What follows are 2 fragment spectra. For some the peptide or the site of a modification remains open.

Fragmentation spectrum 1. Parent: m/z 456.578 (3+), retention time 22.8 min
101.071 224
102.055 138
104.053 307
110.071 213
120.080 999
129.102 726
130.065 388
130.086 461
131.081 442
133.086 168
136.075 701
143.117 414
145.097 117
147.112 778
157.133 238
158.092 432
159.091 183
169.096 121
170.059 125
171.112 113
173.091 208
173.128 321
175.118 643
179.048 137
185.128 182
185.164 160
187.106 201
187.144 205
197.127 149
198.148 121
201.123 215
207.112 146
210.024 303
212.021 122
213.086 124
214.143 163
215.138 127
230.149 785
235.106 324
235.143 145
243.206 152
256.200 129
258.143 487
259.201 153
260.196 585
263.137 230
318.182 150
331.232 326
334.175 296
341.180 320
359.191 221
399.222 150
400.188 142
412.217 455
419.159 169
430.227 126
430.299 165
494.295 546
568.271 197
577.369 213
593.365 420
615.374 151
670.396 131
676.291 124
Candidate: [Carbamidomethyl]-TVTAMDVVYALK, more likely than not
Fragment ions:
Imm-M 104.053
y1-H2O 129.102
y1-NH3 130.086
a1 131.081
Imm-Y 136.075
y1 147.112
a2 230.149
b2 258.143
y2 260.196
y3 331.232
int VYA 334.175
b3-H2O 341.180
b3 359.191
b4-H2O 412.217
int TAMD 419.159
b4 430.227
y4 494.295
y5 593.365
b6 676.291

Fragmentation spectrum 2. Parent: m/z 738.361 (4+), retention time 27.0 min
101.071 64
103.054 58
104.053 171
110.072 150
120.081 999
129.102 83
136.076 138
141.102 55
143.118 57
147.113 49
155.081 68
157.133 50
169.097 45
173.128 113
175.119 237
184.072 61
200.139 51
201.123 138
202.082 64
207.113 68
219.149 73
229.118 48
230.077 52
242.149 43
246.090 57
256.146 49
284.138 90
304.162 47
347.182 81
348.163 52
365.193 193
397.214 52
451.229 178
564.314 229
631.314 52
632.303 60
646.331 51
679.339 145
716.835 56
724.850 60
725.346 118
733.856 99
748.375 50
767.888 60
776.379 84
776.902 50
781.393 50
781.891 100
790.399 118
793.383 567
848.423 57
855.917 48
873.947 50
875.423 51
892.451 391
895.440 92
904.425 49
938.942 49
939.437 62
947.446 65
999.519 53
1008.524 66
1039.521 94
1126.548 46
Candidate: QVHPDTGISSK[Carbamidomethyl]AMGIMNSFVNDIFER, about even / QVHPD[Carbamidomethyl]TGISSKAMGIMNSFVNDIFER, less likely
The fragments leave the site open.
Fragment ions, taking the likeliest candidate:
a1 101.071
Imm-M 104.053
Imm-H 110.072
Imm-F 120.081
int IS-CO 173.128
y1 175.119
int NS-H2O 184.072
a2 200.139
int IS 201.123
int NS 202.082
int DI 229.118
int ND 230.077
int MN 246.090
y2 304.162
b3-H2O 347.182
b3-NH3 348.163
b3 365.193
y3 451.229
y4 564.314
b12-NH3(2+) 631.314
y5 679.339
b14-H2O(2+) 724.850
b14-NH3(2+) 725.346
b14(2+) 733.856
b15-H2O(2+) 781.393
b15-NH3(2+) 781.891
b15(2+) 790.399
y6 793.383
b8 848.423
b16(2+) 855.917
y7-NH3 875.423
y7 892.451
b17-NH3(2+) 904.425
b18-H2O(2+) 947.446
y8 1039.521
y9 1126.548

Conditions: Proteins were digested with trypsin. Peptides were fragmented with HCD and the spectra were recorded on Q Exactive HF.